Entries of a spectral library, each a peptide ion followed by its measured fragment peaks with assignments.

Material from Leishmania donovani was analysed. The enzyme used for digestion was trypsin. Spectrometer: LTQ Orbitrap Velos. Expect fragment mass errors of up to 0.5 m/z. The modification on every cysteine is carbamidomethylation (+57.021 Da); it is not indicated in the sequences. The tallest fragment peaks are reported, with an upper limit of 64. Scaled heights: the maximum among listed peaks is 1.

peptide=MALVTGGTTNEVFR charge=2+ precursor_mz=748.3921
  1081.48 1.000 "y10"
  980.40 0.672 "y9"
  1226.59 0.506
  923.42 0.373 "y8"
  862.42 0.262
  316.18 0.235 "b3"
  616.31 0.231
  415.26 0.196 "b4"
  1063.53 0.187 "y10-H2O"
  1208.64 0.156
  1025.46 0.155
  763.38 0.149
  387.24 0.142 "a4"
  962.46 0.134 "y9-H2O"
  866.39 0.132 "y7"
  664.34 0.125 "y5"
  765.27 0.122 "y6"
  899.46 0.121
  1180.43 0.118 "y11"
  498.32 0.114 "b5-H2O"
  1112.51 0.108
  1245.64 0.103
  270.13 0.102
  242.15 0.099
  322.21 0.097 "y2"
  384.23 0.095
  304.03 0.090
  634.23 0.088
  435.16 0.075
  1192.59 0.072
  555.32 0.070 "b6-H2O"
  453.23 0.068 "y8-H2O++"
  649.32 0.067
  417.18 0.066
  1075.45 0.065 "b11"
  517.32 0.065
  421.22 0.064 "y3"
  516.30 0.060 "b5"
  223.12 0.059
  471.33 0.055
  456.25 0.055
  713.32 0.053 "b8-H2O"
  549.27 0.049
  534.21 0.047
  573.30 0.044 "b6"
  284.16 0.043
  1061.50 0.043
  1157.55 0.043 "b12-NH3"
  605.29 0.042
  814.36 0.040 "b9-H2O"
  356.22 0.039
  960.30 0.039
  1056.43 0.038
  251.08 0.037
  431.02 0.036
  944.46 0.036
  947.56 0.035
  1140.62 0.035
  1303.57 0.035 "b13-H2O"
  286.01 0.034
  1162.57 0.034 "y11-H2O"
  483.08 0.033
  704.27 0.033
  903.40 0.033
Estimated probability: 0.99

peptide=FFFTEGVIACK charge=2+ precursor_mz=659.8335
  1024.48 1.000 "y9"
  877.46 0.713 "y8"
  267.17 0.624 "a2"
  491.27 0.572 "y4"
  776.46 0.571 "y7"
  378.26 0.432 "y3"
  295.13 0.425 "b2"
  1006.59 0.261 "y9-H2O"
  941.53 0.239 "b8"
  307.23 0.183 "y2"
  846.52 0.166
  672.35 0.158 "b5"
  442.27 0.150 "b3"
  1105.69 0.147
  828.40 0.129 "b7"
  917.64 0.115
  810.35 0.105 "b7-H2O"
  590.40 0.101 "y5"
  1012.33 0.096
  397.29 0.088
  711.41 0.088 "b6-H2O"
  525.30 0.082 "b4-H2O"
  923.45 0.078 "b8-H2O"
  1013.61 0.076
  231.12 0.069
  1030.58 0.059
  249.17 0.057
  360.20 0.056 "y3-H2O"
  343.15 0.054
  729.47 0.053 "b6"
  794.29 0.052
  500.23 0.051
  913.53 0.050 "a8"
  498.33 0.049
  772.45 0.048
  341.29 0.047
  630.16 0.046
  733.42 0.046
  834.41 0.046
  510.40 0.045
  858.40 0.043
  546.44 0.042
  423.95 0.042
  933.47 0.041
  843.41 0.041
  1048.70 0.041
  270.22 0.040
  1173.58 0.040
  289.08 0.040 "y2-H2O"
  369.29 0.039
  627.22 0.039
  881.52 0.038
  750.41 0.038
  326.23 0.037
  557.36 0.037
  758.43 0.037 "y7-H2O"
  596.48 0.036
  800.43 0.036 "a7"
  342.27 0.034
  406.28 0.034
  756.44 0.034
  845.63 0.033
  271.13 0.033
  456.29 0.033
Estimated probability: 0.99

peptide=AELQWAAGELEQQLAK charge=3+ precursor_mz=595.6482
  716.47 1.000 "y6"
  956.43 0.897 "b9"
  770.41 0.688 "b7"
  699.39 0.495 "b6"
  218.02 0.480 "y2"
  628.31 0.454 "b5"
  442.20 0.423 "b4"
  829.53 0.419 "y7"
  331.30 0.291 "y3"
  570.37 0.223 "y5-NH3 or y11-H2O++"
  922.59 0.209
  515.11 0.201
  560.17 0.186
  371.17 0.179
  724.36 0.176
  784.62 0.170 "b14++ or y14-NH3++"
  776.20 0.167
  314.15 0.155 "b3"
  701.44 0.147
  940.48 0.146 "y8-H2O"
  242.17 0.141
  820.17 0.139 "b15++"
  475.36 0.132
  326.12 0.128
  422.21 0.125
  268.13 0.125
  272.15 0.124
  756.40 0.124
  869.43 0.122
  243.21 0.120
  507.32 0.118
  459.34 0.117 "y4"
  552.36 0.116
  415.33 0.115 "y7++"
  550.50 0.114
  283.18 0.113
  240.07 0.111
  367.25 0.111
  569.27 0.110
  827.46 0.109 "b8"
  615.40 0.106
  258.10 0.104
  425.21 0.103 "b4-NH3"
  201.04 0.103 "b2"
  430.25 0.099
  310.19 0.098
  639.35 0.096
  792.82 0.096 "y14++"
  600.25 0.093
  398.28 0.093
  535.34 0.092
  833.64 0.091
  804.74 0.088
  1254.66 0.087
  440.09 0.087
  824.49 0.086
  767.43 0.085
  705.43 0.083
  541.96 0.083
  807.58 0.081
  498.39 0.079
  964.56 0.079
  482.20 0.078
  350.17 0.078
Estimated probability: 0.99